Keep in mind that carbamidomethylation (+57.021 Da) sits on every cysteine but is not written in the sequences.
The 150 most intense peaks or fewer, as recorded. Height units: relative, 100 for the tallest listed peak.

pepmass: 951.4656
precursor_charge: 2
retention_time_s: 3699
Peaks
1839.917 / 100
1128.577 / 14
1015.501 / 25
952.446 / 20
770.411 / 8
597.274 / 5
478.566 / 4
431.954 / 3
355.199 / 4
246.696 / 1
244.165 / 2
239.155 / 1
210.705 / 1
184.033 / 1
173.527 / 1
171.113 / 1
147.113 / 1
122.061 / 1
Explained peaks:
  147.113 y1 +K
  244.165 y2 +P
  1015.501 y10
  1128.577 y11 +L
  355.199 y3-NH3
Suggested sequence: GSDGSIWALGDAATIDQPK, probability 0.60

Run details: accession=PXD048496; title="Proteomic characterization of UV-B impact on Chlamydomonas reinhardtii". The sample was obtained from Chlamydomonas reinhardtii. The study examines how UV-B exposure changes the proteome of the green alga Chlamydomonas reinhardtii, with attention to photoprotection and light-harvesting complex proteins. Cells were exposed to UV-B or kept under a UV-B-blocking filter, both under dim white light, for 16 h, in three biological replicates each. Sample details: material: cells, membrane-enriched pellet; treatment: UV-B; time: 16 h; medium: High Salt Medium. The digesting enzyme was trypsin. Measured on Q Exactive HF.